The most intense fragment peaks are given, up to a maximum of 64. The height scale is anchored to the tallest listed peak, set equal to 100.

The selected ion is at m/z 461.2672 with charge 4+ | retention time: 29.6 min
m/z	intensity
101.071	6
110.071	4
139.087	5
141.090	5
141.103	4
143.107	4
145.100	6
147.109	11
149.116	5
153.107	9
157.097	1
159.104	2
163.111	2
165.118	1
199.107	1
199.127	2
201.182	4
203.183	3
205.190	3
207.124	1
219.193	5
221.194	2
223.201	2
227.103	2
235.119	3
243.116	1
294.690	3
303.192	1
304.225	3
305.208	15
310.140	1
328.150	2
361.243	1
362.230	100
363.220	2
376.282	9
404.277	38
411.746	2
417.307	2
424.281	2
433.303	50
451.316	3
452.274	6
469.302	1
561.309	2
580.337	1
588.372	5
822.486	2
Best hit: (+304.21)-FQPETLPHHK(+304.21)
Estimated probability: 90%
Modified residues: an iTRAQ 8-plex tag on the N-terminus and an iTRAQ 8-plex tag on K10; Theoretical neutral mass: 1841.0409 Da; Mass error: -0.7 ppm; Intensity explained: 24%; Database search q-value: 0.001
Fragment annotation: 451.316 [y(1)] | 588.372 [y(2)] | 294.690 [y(2)++] | 363.220 [y(3)++] | 822.486 [y(4)] | 411.746 [y(4)++] | 452.274 [b(1)] | 580.337 [b(2)] | 433.303 [y(1)-H2O] | 424.281 [a(1)] | 101.071 [Q immonium] | 110.071 [H immonium]

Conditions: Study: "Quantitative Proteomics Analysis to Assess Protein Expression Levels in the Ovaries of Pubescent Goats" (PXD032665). The material is from Capra hircus. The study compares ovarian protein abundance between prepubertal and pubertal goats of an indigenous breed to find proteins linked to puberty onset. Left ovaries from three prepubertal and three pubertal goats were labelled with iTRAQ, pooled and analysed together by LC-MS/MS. The enzyme used for digestion was trypsin. Data acquired on Q Exactive HF.